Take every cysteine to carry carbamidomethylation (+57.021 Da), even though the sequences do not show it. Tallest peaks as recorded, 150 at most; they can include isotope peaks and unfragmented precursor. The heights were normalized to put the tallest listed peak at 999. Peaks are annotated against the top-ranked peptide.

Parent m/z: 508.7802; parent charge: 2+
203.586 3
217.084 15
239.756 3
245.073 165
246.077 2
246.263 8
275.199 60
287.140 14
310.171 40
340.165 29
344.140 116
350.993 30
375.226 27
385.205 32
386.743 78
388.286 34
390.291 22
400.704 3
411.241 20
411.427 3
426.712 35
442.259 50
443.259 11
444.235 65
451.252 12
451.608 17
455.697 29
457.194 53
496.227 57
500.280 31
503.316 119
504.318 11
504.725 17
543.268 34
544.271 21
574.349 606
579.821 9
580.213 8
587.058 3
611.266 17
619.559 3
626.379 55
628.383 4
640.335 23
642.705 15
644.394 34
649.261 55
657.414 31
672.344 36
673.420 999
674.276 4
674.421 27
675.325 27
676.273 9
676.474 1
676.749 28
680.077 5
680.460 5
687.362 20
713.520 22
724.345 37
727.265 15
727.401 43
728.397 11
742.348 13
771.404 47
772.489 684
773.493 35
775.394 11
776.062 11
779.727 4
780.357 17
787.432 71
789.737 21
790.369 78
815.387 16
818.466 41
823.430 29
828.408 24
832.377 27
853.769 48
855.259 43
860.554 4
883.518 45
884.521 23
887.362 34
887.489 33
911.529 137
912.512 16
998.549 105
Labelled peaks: 275.199 -> y2; 388.286 -> y3; 503.316 -> y4; 574.349 -> y5; 673.420 -> y6; 772.489 -> y7; 386.743 -> y7++; 245.073 -> b2; 344.140 -> b3; 742.348 -> b7; 883.518 -> y8-H2O; 442.259 -> y8-H2O++; 496.227 -> b5-H2O; 611.266 -> b6-H2O; 724.345 -> b7-H2O; 426.712 -> b8-H2O++; 217.084 -> a2; 385.205 -> internal-VVAD; 246.077 -> b2 iso1; 504.318 -> y4 iso1; 674.421 -> y6 iso1; 773.493 -> y7 iso1; 884.521 -> y8-H2O iso1
ID: DEVVADLKK
Assignment confidence: 99%
Other contenders: none
Mods: none
Chemical formula: C44H77N11O16
Calculated mass: 1015.5550 Da
Precursor error: -9.0 ppm
Cleavages seen: 6 of 8
Source protein: Phosphomevalonate kinase (PDIGIT_LOCUS645, A0A9W4XPA8)
Protein's organism: Periconia digitata
Measured neutral mass: 1015.546 Da
Order not shown by the fragments: D1-E2

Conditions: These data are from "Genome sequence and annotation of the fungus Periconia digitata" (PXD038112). Organism: Periconia digitata. The sample: strain: Y3 (CNCM I-4278); material: mycelium. Proteins were proteolysed with trypsin. Source instrument: timsTOF Pro.